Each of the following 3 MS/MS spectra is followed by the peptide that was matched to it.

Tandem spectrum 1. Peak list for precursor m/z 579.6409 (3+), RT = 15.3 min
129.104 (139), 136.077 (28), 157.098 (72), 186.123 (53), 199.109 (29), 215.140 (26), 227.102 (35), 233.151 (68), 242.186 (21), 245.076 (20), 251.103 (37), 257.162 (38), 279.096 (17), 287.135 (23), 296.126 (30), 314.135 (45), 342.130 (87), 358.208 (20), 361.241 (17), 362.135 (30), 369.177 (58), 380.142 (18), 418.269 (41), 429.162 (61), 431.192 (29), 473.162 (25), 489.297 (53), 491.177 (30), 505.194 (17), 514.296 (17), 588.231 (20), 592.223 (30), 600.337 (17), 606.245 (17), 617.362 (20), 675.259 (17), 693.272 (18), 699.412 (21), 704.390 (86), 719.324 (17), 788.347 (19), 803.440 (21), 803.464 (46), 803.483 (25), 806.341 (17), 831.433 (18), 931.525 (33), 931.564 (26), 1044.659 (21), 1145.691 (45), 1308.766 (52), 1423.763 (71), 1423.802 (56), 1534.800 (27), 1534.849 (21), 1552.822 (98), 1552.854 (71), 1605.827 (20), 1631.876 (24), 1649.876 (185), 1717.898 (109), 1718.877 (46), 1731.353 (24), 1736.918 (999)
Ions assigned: 233.151 y2 +TL, 361.241 y3 +K, 418.269 y4 +G, 489.297 y5 +A, 617.362 y6 +Q, 704.390 y7 +S, 803.464 y8 +V, 931.564 y9 +K, 1044.659 y10 +L, 1145.691 y11 +T, 1308.766 y12 +Y, 1423.763 y13 +D, 1552.822 y14 +E, 1649.876 y15 +P, 314.135 b3 +SPE, 429.162 b4 +D, 592.223 b5 +Y, 693.272 b6 +T, 806.341 b7 +L, 1605.827 b15, 803.440 b15(2+), 215.140 y2-H2O, 600.337 y6-NH3, 514.296 y10-NH3(2+), 1534.800 y14-H2O, 1631.876 y15-H2O, 296.126 b3-H2O, 675.259 b6-H2O, 788.347 b7-H2O, 157.098 a2, 1736.918 p, 257.162 internal-AGK, 287.135 internal-SQA, 342.130 internal-PED, 358.208 internal-AGKT, 362.135 internal-DYT-H2O, 380.142 internal-DYT, 505.194 internal-PEDY, 606.245 internal-PEDYT, 719.324 internal-PEDYTL, 136.077 imm(Y)
Shortlist:
1. SPEDYTLKVSQAGKTL: 99%

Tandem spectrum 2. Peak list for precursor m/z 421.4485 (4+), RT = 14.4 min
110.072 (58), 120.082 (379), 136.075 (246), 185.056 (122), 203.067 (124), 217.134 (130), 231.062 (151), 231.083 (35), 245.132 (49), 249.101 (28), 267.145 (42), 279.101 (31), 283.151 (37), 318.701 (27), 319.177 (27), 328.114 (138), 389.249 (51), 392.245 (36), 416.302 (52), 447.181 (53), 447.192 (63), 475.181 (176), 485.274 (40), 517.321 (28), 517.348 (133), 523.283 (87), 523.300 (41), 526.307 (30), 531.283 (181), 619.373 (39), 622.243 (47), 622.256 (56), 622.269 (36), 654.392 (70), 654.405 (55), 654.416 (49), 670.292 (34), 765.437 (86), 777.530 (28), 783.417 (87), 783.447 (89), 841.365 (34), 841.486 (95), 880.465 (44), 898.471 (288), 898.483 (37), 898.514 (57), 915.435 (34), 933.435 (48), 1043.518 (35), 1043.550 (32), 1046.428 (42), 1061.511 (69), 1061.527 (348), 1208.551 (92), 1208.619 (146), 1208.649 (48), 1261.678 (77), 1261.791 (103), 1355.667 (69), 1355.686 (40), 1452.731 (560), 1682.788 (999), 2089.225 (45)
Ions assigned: 416.302 y3 +LRK, 517.348 y4 +T, 654.405 y5 +H, 783.447 y6 +E, 898.471 y7 +D, 1061.527 y8 +Y, 531.283 y8(2+), 1208.619 y9 +F, 1355.667 y10 +F, 1452.731 y11 +P, 231.062 b2 +DD, 328.114 b3 +P, 475.181 b4 +F, 622.256 b5 +F, 318.701 y5-H2O(2+), 765.437 y6-H2O, 880.465 y7-H2O, 1043.518 y8-H2O, 203.067 a2, 447.192 a4, 1682.788 p, 217.134 internal-PF-CO, 245.132 internal-PF, 279.101 internal-YD, 670.292 internal-PFFYD, 110.072 imm(H), 120.082 imm(F), 136.075 imm(Y)
Shortlist:
1. DDPFFYDEHTLRK: 99%

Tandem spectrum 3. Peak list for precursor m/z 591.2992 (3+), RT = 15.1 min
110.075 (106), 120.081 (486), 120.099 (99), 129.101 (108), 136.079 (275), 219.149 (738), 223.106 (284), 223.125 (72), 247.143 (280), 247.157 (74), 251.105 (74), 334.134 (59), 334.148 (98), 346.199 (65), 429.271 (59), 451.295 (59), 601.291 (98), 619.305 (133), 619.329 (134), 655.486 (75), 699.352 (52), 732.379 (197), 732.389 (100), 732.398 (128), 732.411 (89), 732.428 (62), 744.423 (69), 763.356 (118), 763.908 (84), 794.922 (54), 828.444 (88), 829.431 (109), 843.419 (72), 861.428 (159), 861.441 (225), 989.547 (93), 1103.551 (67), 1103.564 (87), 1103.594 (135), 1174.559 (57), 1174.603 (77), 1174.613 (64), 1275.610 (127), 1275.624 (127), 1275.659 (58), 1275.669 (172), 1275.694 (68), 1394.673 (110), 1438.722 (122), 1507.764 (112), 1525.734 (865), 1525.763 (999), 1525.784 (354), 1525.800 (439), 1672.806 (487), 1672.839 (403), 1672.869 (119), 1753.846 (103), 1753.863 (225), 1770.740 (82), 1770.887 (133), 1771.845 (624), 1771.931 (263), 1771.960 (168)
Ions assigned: 619.305 y5, 732.389 y6 +I, 861.428 y7 +E, 1103.564 y9 +NK, 1174.603 y10 +A, 1275.659 y11 +T, 1438.722 y12 +Y, 1672.806 y14 +FS, 247.143 b2 +VF, 1525.763 b13, 601.291 y5-H2O, 843.419 y7-H2O, 1507.764 b13-H2O, 219.149 a2, 120.081 imm(F)
Shortlist:
1. VFSYTANKEIRTDDL: 99%

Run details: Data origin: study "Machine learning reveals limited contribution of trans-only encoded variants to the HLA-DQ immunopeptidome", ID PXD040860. Material from Homo sapiens was analysed. Experimental condition: run type: fraction series; strain: IHW09072; material: HLA-homozygous B lymphoblastoid cells; medium: RPMI with 15% fetal bovine serum and sodium pyruvate; extract: HLA-DQ-bound peptides (SPVL3 antibody affinity eluate); fraction: RP-HPLC fraction 20. The peptides were measured without protease digestion. Source instrument: TripleTOF 5600.